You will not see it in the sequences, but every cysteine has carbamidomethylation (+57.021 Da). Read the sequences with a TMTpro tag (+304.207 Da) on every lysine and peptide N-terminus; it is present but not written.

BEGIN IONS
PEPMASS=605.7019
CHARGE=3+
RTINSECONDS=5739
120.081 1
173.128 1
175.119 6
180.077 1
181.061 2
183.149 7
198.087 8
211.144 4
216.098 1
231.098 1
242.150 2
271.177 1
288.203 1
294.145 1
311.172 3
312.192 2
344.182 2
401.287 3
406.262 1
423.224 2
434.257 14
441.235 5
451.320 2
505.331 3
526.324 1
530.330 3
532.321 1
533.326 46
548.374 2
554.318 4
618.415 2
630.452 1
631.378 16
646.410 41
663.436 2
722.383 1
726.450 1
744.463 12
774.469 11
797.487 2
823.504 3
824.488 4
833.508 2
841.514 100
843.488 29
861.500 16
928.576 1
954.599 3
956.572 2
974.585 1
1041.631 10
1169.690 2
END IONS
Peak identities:
y1 175.119
y2 288.203
y3 401.287
y4 530.330
y5 631.378
y6 744.463
y7 841.514
y8 954.599
y9 1041.631
y10 1169.690
b1 434.257
b2 533.326
b3 646.410
b4 774.469
b5 861.500
b6 974.585
y2-NH3 271.177
y6-H2O 726.450
y7-H2O 823.504
y7-NH3 824.488
b5-H2O 843.488
b6-H2O 956.572
a1 406.262
a2 505.331
a3 618.415
a5 833.508
int LP-CO 183.149
int QS-H2O 198.087
int LP 211.144
int QS 216.098
int TE 231.098
int LQ 242.150
int PLT 312.192
int LTE 344.182
int PLTE 441.235
int PLTEI 554.318
Proposed sequence: EVLQSLPLTEIIR
P(correct): 99%
PTMs: only the fixed ones | Formula: C76[13C]7H144N18[15N]2O24 | Monoisotopic mass: 1814.0838 Da | Intensity explained: 93% | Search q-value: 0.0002

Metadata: This sample is of Rattus norvegicus origin. Conditions of this sample: material: hippocampus; time: young adult (8 weeks old at start); tmt mix: ethanol gavage and water gavage rats; fraction: 10. The digestion used trypsin. Data were collected on Q Exactive HF.